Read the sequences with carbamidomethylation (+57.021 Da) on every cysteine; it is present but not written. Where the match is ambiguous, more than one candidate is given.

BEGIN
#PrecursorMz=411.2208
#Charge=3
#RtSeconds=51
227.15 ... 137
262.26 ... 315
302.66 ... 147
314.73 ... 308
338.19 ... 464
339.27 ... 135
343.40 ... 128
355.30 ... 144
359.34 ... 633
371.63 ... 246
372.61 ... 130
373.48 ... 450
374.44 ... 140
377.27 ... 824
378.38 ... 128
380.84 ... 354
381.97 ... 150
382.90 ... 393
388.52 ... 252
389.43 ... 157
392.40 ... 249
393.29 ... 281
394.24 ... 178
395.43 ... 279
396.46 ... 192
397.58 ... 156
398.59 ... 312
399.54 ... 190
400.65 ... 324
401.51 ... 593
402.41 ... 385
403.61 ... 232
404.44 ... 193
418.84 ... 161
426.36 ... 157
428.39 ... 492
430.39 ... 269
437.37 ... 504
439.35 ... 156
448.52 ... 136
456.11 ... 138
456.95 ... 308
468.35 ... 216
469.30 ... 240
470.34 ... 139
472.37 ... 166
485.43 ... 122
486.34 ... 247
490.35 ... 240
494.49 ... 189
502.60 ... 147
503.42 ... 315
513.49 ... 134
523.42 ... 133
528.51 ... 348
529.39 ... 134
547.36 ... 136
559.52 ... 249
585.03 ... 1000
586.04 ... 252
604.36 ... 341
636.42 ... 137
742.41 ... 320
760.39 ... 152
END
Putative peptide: IIQICGGLSDR, 90%
Molecular formula: C51H90N16O17S
Monoisotopic mass: 1230.6391 Da
Bonds covered: 7 of 10
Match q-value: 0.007
Residues whose order the peaks leave open: S9-R11
Peak assignments: {"b_2": 227.15, "y_6^2": 302.66, "b_5^2": 314.73, "b_6^2": 343.40, "b_3": 355.30, "y_3": 377.27, "y_3 iso1": 378.38, "y_7^2": 382.90, "b_8^2": 428.39, "y_8^2": 439.35, "b_4": 468.35, "y_4": 490.35, "y_9^2": 503.42, "y_5": 547.36, "y_6": 604.36, "b_7": 742.41}

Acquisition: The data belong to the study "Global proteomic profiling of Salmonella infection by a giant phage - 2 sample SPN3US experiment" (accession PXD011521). Digest: trypsin. Measurements were performed with LTQ Orbitrap Velos as the instrument. Fragment m/z values are accurate only to about 0.5.